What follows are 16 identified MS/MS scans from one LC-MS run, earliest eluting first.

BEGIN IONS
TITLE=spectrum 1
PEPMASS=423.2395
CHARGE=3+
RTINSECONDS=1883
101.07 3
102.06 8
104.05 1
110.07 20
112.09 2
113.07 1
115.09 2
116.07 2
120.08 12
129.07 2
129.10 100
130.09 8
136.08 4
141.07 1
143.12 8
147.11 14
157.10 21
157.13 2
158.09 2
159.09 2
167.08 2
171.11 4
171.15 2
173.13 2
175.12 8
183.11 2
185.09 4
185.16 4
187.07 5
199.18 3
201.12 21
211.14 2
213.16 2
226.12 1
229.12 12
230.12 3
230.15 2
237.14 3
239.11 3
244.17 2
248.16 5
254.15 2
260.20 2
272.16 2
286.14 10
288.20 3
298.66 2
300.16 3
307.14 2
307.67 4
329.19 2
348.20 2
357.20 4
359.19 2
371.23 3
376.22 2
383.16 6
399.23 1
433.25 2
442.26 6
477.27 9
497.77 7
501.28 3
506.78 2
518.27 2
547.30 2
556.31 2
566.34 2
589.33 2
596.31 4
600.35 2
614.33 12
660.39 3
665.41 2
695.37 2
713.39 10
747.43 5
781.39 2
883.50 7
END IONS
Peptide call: GVVEGIVHTQTK, probability 0.99
From protein: Phosphoglycerate dehydrogenase (PANT1444_LOCUS9812, A0A7S0ELT1)
Peak assignments:
101.07	imm. Q
102.06	imm. E
110.07	imm. H
116.07	y2-NH3^2+
129.10	a2
130.09	y1-NH3
143.12	internal-GI-CO
147.11	y1
157.10	b2
171.11	internal-GI
185.16	internal-IV-CO
187.07	internal-EG
201.12	internal-VE-CO
213.16	internal-IV
229.12	internal-VE
230.12	internal-TQ
230.15	y2-H2O
237.14	internal-VH
239.11	internal-HT
248.16	y2
286.14	internal-VEG
298.66	y5-H2O^2+
300.16	internal-EGI
307.67	y5^2+
348.20	y6-H2O^2+
357.20	y6^2+
359.19	y3-NH3
376.22	y3
399.23	internal-VEGI
433.25	y8-H2O^2+
442.26	y8^2+
477.27	y4
497.77	y9-H2O^2+
506.78	y9^2+
547.30	y10-H2O^2+
556.31	y10^2+
596.31	y5-H2O
614.33	y5
713.39	y6
883.50	y8

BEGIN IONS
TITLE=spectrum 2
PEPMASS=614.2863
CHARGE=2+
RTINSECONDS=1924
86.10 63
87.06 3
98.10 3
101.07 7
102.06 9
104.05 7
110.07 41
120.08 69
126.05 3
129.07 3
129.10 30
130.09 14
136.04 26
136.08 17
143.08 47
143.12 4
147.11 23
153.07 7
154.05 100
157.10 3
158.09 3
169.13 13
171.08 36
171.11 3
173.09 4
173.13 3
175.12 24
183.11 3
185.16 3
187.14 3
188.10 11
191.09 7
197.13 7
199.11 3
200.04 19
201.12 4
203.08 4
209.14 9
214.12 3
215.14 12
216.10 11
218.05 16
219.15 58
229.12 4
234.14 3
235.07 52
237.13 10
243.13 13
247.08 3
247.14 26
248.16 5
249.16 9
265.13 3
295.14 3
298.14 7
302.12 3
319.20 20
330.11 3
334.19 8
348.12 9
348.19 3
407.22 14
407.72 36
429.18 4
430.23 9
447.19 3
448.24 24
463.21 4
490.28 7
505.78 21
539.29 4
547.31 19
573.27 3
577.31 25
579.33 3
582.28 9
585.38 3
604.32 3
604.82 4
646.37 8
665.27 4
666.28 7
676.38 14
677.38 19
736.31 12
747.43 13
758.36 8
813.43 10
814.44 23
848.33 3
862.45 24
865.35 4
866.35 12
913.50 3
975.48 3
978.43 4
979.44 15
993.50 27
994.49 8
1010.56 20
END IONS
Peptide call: SM[+15.9949]MDTVVEATK, probability 0.99
From protein: Phosphoglycerate kinase (PANT1444_LOCUS7628, A0A7S0HER1)
Peak assignments:
102.06	imm. E
104.05	imm. M
129.10	y1-H2O
130.09	y1-NH3
147.11	y1
171.08	b2-CH4SO
235.07	b2
248.16	y2
302.12	b3-CH4SO
319.20	y3
430.23	y4-H2O
448.24	y4
547.31	y5
582.28	parent-CH4SO^2+
646.37	y6
747.43	y7
862.45	y8
975.48	y9-H2O
993.50	y9

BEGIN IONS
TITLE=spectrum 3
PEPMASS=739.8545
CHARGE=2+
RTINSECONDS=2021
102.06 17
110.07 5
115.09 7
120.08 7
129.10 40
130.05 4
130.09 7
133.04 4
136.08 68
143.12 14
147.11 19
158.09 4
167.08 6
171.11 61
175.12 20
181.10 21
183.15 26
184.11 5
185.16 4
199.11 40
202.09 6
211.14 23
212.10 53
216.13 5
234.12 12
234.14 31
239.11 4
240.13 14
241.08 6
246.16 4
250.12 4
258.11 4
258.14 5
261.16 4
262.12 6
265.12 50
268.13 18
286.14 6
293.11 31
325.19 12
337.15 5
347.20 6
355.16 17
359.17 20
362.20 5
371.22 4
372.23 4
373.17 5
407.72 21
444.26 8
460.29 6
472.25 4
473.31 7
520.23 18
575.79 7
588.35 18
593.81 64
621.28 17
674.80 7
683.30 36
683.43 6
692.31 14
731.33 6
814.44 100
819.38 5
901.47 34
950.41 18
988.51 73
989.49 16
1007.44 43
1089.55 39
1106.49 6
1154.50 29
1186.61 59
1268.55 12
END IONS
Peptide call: LPNFGGSNATGNDSK, probability 0.90
From protein: Clathrin/coatomer adaptor adaptin-like N-terminal domain-containing protein (PANT1444_LOCUS19258, A0A7S0NE38)
Peak assignments:
120.08	imm. F
129.10	y1-H2O
130.09	y1-NH3
147.11	y1
183.15	a2
211.14	b2
216.13	y2-H2O
234.14	y2
262.12	internal-FGG
325.19	b3
359.17	internal-PNF
444.26	a4
472.25	b4
520.23	y5
621.28	y6
674.80	y14-NH3^2+
683.30	y14^2+
692.31	y7
731.33	parent-NH3^2+
950.41	y10
1007.44	y11
1154.50	y12
1268.55	y13

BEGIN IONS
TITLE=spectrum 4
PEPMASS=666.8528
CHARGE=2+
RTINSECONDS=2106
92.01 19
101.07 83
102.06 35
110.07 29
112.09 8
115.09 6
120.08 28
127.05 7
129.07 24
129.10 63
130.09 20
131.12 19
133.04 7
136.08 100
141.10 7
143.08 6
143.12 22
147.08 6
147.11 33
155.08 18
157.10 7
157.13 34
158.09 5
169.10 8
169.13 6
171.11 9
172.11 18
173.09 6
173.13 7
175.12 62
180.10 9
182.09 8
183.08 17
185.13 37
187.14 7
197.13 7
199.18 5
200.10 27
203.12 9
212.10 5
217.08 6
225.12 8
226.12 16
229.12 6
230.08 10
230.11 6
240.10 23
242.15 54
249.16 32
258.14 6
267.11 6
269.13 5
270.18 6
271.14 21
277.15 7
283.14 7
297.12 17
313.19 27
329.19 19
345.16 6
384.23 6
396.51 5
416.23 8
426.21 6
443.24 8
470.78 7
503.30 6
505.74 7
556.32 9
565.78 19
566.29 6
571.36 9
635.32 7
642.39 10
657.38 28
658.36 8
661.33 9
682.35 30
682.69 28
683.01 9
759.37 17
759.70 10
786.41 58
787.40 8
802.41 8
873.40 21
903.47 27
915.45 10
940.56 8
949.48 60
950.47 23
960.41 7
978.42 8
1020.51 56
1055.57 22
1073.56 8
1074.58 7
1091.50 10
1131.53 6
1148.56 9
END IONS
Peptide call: IAQAYETLNGPR, probability 0.99
From protein: J domain-containing protein (PANT1444_LOCUS12632, A0A7S0HSL1)
Peak assignments:
101.07	imm. Q
102.06	imm. E
112.09	imm. R-NH3
136.08	imm. Y
157.13	a2
158.09	y1-NH3
175.12	y1
185.13	b2
269.13	internal-NGP
271.14	internal-AQA
313.19	b3
329.19	y3
384.23	b4
426.21	y4-NH3
443.24	y4
556.32	y5
565.78	y10-H2O^2+
759.37	b7-H2O
786.41	y7
949.48	y8
1020.51	y9
1131.53	y10-NH3
1148.56	y10

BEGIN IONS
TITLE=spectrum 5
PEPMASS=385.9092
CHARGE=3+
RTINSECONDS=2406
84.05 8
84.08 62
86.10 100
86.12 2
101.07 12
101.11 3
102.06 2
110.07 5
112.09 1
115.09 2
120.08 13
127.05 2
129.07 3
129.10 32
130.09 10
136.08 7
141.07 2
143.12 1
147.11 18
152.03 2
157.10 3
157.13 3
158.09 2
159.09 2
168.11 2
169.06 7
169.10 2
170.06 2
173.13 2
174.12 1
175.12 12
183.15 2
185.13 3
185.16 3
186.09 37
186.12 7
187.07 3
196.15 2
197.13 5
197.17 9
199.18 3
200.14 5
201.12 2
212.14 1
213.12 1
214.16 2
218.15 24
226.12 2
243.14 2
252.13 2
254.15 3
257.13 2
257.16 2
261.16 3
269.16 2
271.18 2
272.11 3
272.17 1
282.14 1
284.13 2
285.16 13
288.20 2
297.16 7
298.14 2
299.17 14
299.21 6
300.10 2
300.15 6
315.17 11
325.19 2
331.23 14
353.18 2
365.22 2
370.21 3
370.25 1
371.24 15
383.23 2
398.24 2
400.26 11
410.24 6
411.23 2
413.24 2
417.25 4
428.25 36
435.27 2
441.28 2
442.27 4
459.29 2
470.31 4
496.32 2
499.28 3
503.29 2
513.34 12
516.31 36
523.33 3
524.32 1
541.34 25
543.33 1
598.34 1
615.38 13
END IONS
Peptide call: KGELLVGQIAK, probability 0.99
From protein: Chaperone protein DnaK (dnaK, G9FI63)
Peak assignments:
84.05	imm. E-H2O
84.08	imm. K-NH3
86.10	imm. L/I
101.07	imm. Q
101.11	a1
102.06	imm. E
129.10	y1-H2O
130.09	y1-NH3
147.11	y1
157.10	internal-VG
157.13	internal-IA-CO
158.09	internal-GQ-CO
168.11	b2-H2O
169.10	b2-NH3
185.13	internal-IA
186.09	internal-GQ
186.12	b2
200.14	y2-H2O
201.12	y2-NH3
218.15	y2
243.14	internal-EL
285.16	internal-VGQ
297.16	b3-H2O
298.14	b3-NH3
299.17	internal-GQI
315.17	b3
331.23	y3
370.21	internal-GQIA
398.24	internal-LVGQ
400.26	a4
410.24	b4-H2O
413.24	internal-GELL
428.25	b4
441.28	y4-H2O
442.27	y4-NH3
459.29	y4
499.28	y5-NH3
513.34	a5
516.31	y5
523.33	b5-H2O
541.34	b5
615.38	y6

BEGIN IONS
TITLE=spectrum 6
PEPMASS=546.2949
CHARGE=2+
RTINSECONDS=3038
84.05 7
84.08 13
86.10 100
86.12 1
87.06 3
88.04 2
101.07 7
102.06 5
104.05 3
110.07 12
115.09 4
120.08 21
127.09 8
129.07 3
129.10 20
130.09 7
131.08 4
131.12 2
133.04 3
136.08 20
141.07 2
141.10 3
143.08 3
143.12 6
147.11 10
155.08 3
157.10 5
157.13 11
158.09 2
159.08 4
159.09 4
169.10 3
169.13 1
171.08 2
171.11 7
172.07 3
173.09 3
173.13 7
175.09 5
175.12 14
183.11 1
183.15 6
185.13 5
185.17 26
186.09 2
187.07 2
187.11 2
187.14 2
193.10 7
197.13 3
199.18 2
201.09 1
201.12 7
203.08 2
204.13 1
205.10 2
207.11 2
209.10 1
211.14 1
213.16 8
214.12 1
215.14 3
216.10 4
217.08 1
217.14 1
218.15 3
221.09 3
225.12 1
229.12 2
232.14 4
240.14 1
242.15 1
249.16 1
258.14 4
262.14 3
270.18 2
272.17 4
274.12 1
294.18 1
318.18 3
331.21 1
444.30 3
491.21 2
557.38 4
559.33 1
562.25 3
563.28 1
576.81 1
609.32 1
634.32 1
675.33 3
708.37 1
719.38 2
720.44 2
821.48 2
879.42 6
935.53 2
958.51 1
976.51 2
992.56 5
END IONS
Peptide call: LVGFLANDDK, probability 0.90
From protein: Methenyltetrahydrofolate cyclohydrolase (PANT1444_LOCUS16719, A0A7S0F588)
Peak assignments:
84.08	imm. K-NH3
86.10	imm. L/I
87.06	imm. N
88.04	imm. D
120.08	imm. F
129.10	y1-H2O
130.09	y1-NH3
147.11	y1
185.17	a2
213.16	b2
262.14	y2
270.18	b3
318.18	internal-GFL
491.21	y4
562.25	y5
675.33	y6
879.42	y8

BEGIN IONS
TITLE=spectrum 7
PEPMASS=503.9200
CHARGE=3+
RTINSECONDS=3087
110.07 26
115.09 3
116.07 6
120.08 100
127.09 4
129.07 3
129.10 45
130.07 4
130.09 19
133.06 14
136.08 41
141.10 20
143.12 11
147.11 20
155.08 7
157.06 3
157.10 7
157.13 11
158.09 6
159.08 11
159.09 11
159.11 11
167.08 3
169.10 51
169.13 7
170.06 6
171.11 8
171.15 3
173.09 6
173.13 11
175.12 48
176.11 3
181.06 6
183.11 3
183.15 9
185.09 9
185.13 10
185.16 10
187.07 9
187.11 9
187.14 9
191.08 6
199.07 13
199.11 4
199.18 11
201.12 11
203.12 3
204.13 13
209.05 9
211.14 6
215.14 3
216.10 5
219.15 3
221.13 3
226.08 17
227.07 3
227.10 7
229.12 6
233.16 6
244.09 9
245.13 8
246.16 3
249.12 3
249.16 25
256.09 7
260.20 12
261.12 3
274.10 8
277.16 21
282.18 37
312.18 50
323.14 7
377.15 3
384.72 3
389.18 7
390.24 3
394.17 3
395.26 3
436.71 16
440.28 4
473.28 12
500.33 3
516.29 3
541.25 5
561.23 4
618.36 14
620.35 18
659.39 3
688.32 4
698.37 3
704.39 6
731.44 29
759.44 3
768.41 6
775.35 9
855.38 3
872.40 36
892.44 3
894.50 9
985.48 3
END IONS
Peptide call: ENPAIIPSFNDHR, probability 0.99
From protein: Uncharacterized protein (PANT1444_LOCUS16410, A0A7S0F556)
Peak assignments:
110.07	imm. H
120.08	imm. F
158.09	y1-NH3
175.12	y1
216.10	a2
226.08	b2-H2O
227.07	b2-NH3
244.09	b2
282.18	internal-PAI
312.18	y2
323.14	b3-H2O
377.15	internal-FND
394.17	b4-H2O
395.26	internal-PAII
436.71	y7^2+
541.25	y4
561.23	internal-PSFND
688.32	y5
775.35	y6
855.38	y7-NH3
872.40	y7
985.48	y8

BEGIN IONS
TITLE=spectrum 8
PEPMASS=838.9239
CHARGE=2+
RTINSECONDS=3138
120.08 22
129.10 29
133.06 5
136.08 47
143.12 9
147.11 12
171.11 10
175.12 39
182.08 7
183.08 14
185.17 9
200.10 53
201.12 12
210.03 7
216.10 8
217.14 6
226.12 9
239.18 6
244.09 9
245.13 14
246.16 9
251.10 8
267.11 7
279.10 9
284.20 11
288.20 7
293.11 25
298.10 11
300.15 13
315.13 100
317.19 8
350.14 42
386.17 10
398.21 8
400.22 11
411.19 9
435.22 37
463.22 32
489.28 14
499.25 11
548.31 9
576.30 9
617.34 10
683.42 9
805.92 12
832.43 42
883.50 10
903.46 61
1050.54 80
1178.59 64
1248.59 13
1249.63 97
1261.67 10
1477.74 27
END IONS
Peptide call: AQDIAQFASQQATAAR, probability 0.99
From protein: Thioredoxin domain-containing protein (PANT1444_LOCUS6108, A0A7S0EAR3)
Peak assignments:
120.08	imm. F
175.12	y1
183.08	b2-NH3
200.10	b2
216.10	internal-SQ
244.09	internal-QD
246.16	y2
298.10	b3-NH3
300.15	internal-DIA
315.13	b3
317.19	y3
411.19	b4-NH3
489.28	y5
499.25	b5
617.34	y6
832.43	y8
903.46	y9
1050.54	y10
1178.59	y11
1249.63	y12
1477.74	y14

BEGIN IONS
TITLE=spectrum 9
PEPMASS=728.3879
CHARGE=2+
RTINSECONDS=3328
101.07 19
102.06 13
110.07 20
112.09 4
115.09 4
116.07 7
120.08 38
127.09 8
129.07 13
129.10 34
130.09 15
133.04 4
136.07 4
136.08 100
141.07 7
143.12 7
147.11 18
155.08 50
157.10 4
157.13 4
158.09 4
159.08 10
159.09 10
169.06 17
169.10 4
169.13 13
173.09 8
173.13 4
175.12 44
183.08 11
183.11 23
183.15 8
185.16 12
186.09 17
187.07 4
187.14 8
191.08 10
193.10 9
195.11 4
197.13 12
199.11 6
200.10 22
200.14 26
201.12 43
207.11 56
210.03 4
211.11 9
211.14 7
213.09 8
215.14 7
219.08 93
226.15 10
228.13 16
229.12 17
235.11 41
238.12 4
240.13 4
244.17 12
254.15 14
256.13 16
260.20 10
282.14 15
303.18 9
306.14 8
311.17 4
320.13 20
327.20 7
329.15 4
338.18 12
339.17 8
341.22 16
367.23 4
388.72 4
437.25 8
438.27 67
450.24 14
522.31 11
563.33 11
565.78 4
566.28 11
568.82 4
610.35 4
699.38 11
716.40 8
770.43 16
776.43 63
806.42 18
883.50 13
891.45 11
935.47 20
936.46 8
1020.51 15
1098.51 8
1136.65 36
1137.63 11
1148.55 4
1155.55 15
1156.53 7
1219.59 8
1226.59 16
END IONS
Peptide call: M[+15.9949]ATPGVLGFQPPPK, probability 0.99
Peak assignments:
101.07	imm. Q
120.08	imm. F
129.10	y1-H2O
130.09	y1-NH3
147.11	y1
155.08	b2-CH4SO
191.08	a2
219.08	b2
226.15	y2-H2O
244.17	y2
254.15	internal-PGV
256.13	b3-CH4SO
320.13	b3
327.20	internal-GVLG
341.22	y3
367.23	internal-PGVL
438.27	y4
568.82	y11^2+
610.35	y12-H2O^2+
770.43	y7
883.50	y8
1136.65	y11
Likely also present: AYAQEDPLEVYR, 2+, precursor 727.35. Ions: y1 175.12, b2 235.11, b3 306.14, y2 338.18, y3 437.25, y6 776.43, y7 891.45, y9 1148.55

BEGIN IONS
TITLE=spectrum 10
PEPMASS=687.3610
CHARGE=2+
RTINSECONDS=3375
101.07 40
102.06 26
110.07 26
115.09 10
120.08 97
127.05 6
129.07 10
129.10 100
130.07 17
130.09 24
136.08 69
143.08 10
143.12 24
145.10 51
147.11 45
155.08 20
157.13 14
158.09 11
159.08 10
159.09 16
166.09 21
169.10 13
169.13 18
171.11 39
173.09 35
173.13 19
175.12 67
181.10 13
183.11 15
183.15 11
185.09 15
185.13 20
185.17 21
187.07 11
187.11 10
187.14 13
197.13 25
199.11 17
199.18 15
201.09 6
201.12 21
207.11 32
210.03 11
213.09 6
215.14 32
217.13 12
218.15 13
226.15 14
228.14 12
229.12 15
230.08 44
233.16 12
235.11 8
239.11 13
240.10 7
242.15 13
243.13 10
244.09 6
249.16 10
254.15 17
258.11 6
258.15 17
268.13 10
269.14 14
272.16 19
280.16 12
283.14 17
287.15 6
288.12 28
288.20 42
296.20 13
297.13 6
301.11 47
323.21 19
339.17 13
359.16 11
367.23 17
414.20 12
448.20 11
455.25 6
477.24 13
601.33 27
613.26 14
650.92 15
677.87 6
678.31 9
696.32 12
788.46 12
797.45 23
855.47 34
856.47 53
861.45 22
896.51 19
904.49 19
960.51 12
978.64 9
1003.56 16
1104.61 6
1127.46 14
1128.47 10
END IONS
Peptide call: DNALVIM[+15.9949]PESIR, probability 0.90
From protein: UBP-type domain-containing protein (PANT1444_LOCUS8074, A0A7S0EFK3)
Peak assignments:
102.06	imm. E
158.09	y1-NH3
175.12	y1
230.08	b2
288.20	y2
301.11	b3
414.20	b4
601.33	y5
797.45	y7-CH4SO
861.45	y7
960.51	y8

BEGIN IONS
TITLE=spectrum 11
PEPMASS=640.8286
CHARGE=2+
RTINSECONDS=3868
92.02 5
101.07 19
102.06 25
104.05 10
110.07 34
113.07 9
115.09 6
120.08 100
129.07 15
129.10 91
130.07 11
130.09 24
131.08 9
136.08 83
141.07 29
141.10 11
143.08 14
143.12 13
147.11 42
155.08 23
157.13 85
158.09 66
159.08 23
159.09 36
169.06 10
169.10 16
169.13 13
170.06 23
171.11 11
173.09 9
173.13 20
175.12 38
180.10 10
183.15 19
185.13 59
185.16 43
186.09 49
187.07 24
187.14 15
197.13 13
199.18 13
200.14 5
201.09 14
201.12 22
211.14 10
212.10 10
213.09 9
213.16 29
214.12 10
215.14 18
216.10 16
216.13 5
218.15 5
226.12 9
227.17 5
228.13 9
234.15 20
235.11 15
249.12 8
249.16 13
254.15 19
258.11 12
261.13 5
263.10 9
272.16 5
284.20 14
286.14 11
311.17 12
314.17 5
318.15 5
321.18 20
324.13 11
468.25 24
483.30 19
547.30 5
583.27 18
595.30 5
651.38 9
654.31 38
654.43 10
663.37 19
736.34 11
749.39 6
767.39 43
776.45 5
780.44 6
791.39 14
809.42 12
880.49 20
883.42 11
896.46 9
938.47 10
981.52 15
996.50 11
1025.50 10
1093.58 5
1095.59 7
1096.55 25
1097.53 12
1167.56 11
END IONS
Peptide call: LAASFVSDLSDR, probability 0.99
From protein: Next to BRCA1 central domain-containing protein (PANT1444_LOCUS18844, A0A7S0I0G2)
Peak assignments:
120.08	imm. F
157.13	a2
158.09	y1-NH3
175.12	y1
185.13	b2
791.39	b8
938.47	y8
1025.50	y9
1167.56	y11

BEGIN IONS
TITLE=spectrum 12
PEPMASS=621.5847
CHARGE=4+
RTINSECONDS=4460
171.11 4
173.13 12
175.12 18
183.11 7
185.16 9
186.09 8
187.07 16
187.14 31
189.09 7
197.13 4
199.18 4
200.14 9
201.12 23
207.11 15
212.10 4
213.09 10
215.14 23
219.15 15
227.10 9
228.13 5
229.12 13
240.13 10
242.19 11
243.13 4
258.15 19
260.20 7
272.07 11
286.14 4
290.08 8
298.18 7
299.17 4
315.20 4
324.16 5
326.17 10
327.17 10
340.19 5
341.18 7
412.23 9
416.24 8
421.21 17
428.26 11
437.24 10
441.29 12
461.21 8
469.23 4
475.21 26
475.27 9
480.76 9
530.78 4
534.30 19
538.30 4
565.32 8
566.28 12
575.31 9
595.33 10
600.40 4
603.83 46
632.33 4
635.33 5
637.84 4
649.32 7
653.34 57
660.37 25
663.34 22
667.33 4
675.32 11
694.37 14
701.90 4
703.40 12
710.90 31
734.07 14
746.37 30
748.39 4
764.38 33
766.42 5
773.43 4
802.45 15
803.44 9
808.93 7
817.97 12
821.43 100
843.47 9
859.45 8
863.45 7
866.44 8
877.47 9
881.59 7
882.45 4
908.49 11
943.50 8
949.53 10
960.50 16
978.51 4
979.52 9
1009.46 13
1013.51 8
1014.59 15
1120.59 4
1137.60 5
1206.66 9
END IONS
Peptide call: DAPPPELETITLGSLKPAPGSHQK, probability 0.90
From protein: Large ribosomal subunit protein uL15/eL18 domain-containing protein (PANT1444_LOCUS17886, A0A7S0HXP0)
Peak assignments:
187.07	b2
258.15	y2-NH3
324.16	internal-PPE
327.17	y6^2+
340.19	internal-PEL
412.23	y3
421.21	internal-PPPE
437.24	internal-PPEL
475.27	y9^2+
566.28	internal-PPELE
575.31	y11^2+
595.33	y12-NH3^2+
603.83	y12^2+
635.33	y6-H2O
653.34	y6
660.37	y13^2+
663.34	internal-PPPELE
667.33	internal-PPELET
701.90	y14-H2O^2+
710.90	y14^2+
734.07	y21^3+
766.42	y22^3+
817.97	y16^2+
821.43	y8
949.53	y9
1206.66	y12

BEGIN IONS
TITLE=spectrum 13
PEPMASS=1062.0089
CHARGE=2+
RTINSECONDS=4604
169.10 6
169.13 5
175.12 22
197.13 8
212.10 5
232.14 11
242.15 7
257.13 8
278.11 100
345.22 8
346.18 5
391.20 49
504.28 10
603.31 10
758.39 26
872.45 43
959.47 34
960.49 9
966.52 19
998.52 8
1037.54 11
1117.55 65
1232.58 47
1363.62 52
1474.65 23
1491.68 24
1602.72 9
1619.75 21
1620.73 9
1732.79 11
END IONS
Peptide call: YNILQQMDGTSPTAEEIGR, probability 0.99
From protein: mitochondrial processing peptidase (PANT1444_LOCUS12372, A0A7S0ERV0)
Peak assignments:
175.12	y1
232.14	y2
242.15	internal-LQ
257.13	internal-QQ
278.11	b2
345.22	y3
391.20	b3
504.28	b4
603.31	y5
872.45	y8
959.47	y9
1117.55	y11
1232.58	y12
1363.62	y13
1474.65	y14-NH3
1491.68	y14
1602.72	y15-NH3

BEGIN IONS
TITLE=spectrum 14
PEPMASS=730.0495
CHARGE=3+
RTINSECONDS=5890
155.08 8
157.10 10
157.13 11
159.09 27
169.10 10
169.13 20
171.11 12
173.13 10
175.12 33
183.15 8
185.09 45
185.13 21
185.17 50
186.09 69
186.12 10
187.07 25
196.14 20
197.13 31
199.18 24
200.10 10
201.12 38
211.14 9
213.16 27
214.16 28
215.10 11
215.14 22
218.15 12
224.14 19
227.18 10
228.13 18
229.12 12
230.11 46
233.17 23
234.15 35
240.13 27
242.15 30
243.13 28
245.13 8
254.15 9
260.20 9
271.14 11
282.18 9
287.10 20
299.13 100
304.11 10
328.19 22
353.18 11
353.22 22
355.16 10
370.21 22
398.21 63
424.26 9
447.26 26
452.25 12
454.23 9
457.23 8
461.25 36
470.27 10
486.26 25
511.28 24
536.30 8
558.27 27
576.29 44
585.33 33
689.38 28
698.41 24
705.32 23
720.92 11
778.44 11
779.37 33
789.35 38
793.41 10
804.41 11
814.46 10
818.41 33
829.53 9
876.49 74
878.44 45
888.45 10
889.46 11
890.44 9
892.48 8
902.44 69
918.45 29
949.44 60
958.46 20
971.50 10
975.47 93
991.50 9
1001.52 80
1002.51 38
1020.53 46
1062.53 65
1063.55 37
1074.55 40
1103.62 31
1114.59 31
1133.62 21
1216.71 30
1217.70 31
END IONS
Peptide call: STDIKDEIVLVGNDIENVSK, probability 0.99
From protein: Large ribosomal subunit protein uL6 alpha-beta domain-containing protein (PANT1444_LOCUS13911, A0A7S0HTH0)
Peak assignments:
234.15	y2
271.14	internal-VGN
287.10	internal-GND
304.11	b3
447.26	y4
457.23	internal-DEIV
486.26	internal-IKDE
576.29	y5
689.38	y6
789.35	b7
804.41	y7
902.44	b8
918.45	y8
958.46	y9-NH3
975.47	y9
1001.52	b9
1074.55	y10
1114.59	b10

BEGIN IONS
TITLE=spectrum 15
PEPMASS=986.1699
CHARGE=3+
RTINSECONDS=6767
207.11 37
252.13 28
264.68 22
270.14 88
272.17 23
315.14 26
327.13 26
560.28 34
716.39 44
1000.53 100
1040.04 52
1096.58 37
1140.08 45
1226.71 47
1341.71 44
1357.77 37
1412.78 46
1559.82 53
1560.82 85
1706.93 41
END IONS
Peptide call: LSSFGDASLGDSLFFADLLNAVRPGC[+57.0215]VK, probability 0.90
From protein: Calponin-homology (CH) domain-containing protein (PANT1444_LOCUS3009, A0A7S0HBS6)
Peak assignments:
270.14	b3-H2O
560.28	y5
716.39	y6
1000.53	y9
1040.04	y19^2+
1096.58	y20^2+
1140.08	y21^2+
1226.71	y11
1341.71	y12
1412.78	y13
1559.82	y14
1560.82	y14 M+1
1706.93	y15

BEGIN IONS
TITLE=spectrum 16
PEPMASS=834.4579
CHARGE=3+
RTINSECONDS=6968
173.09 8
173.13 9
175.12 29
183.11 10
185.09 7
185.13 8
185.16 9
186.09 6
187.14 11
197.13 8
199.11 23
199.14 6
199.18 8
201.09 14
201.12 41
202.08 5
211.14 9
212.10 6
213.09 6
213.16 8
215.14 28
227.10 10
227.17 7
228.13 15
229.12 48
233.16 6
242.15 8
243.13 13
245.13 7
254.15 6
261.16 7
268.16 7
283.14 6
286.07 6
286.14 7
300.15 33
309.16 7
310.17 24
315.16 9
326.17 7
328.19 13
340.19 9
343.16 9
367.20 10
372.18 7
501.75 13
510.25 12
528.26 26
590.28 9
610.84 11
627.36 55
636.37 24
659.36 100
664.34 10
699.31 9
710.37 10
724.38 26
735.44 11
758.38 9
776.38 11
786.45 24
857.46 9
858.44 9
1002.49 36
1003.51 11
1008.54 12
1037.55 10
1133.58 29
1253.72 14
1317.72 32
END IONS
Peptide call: EVVEAVTILETPPM[+15.9949]QIVGLVGYK, probability 0.90
From protein: Ribosomal protein L3 (PANT1444_LOCUS20510, A0A7S0NGC1)
Peak assignments:
201.12	a2
229.12	b2
300.15	internal-VEA
310.17	y2
328.19	b3
367.20	y3
510.25	b5-H2O
528.26	b5
610.84	y11^2+
627.36	y12-CH4SO^2+
636.37	y6
659.36	y12^2+
710.37	b7-H2O
735.44	y7
1253.72	y12-CH4SO
1317.72	y12

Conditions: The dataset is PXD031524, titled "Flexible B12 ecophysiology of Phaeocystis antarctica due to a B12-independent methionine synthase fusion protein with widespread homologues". The origin of the sample is Phaeocystis antarctica. The enzyme used for digestion was trypsin. Recorded on Q Exactive.